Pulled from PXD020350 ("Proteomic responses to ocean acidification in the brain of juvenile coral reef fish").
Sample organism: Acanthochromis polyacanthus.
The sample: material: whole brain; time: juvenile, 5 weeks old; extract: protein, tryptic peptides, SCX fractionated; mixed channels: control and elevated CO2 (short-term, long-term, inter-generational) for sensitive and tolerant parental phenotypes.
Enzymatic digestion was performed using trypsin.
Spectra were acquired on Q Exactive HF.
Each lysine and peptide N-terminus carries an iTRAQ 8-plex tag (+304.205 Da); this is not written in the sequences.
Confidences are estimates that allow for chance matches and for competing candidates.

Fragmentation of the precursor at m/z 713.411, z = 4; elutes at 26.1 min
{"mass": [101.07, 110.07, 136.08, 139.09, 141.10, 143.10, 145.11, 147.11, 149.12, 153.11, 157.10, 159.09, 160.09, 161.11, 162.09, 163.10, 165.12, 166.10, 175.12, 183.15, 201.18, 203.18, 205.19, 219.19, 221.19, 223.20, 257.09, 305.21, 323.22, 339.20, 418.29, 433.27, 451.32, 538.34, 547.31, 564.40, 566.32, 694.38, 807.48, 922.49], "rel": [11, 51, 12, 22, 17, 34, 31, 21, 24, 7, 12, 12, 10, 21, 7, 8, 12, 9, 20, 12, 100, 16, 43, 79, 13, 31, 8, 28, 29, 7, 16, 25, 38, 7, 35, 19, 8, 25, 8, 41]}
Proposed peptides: {"QNFIDPLQNLHDKDLK": "90%"}
Elemental formula: C107[13C]21H208N33[15N]3O36
Bond coverage: 6 of 15
Protein: Endophilin-A1-like (A0A3Q1GQP9)
Residues: 137-152
Protein's organism: Acanthochromis polyacanthus
Peak labels: y1+ at 451.32, y2+ at 564.40, b1+ at 433.27, b2+ at 547.31, b3+ at 694.38, b5+ at 922.49, internal PLQ at 339.20, internal PLQNL at 566.32, Q immonium at 101.07, H immonium at 110.07, intact tag at 305.21